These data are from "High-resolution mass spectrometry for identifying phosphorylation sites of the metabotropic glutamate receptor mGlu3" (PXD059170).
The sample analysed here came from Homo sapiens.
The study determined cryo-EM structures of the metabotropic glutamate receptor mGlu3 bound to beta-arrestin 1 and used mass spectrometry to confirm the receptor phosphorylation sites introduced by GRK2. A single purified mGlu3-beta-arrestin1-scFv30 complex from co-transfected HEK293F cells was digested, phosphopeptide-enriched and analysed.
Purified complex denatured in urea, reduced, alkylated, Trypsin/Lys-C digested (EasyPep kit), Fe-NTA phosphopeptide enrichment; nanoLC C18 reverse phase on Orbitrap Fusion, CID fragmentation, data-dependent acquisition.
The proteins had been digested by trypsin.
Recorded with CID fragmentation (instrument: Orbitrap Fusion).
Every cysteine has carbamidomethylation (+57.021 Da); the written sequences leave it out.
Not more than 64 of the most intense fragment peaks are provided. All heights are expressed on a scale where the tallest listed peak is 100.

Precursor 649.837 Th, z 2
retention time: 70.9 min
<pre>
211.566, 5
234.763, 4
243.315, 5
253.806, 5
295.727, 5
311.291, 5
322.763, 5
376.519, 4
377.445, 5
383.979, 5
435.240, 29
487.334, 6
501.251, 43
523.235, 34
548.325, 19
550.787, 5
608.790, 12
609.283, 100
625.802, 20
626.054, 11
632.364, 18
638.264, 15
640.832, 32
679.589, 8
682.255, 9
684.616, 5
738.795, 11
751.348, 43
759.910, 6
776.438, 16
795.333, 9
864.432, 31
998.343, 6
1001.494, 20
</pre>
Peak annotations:
b4: 435.24
y8++: 501.25
y4: 523.24
b5: 548.33
y9++: 550.79
y5: 638.26
parent-H2O++: 640.83
y6: 751.35
b7: 776.44
y7: 864.43
y8: 1001.49
Rank 1: (fo)-LGVHILDTCSR - probable, 85%
Elemental formula: C54H91N17O18S
Theoretical neutral mass: 1297.6449 Da
Backbone bonds with an ion: 6 of 10
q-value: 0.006
Organism: Homo sapiens
Order taken from the database: L1-G2, T8-R11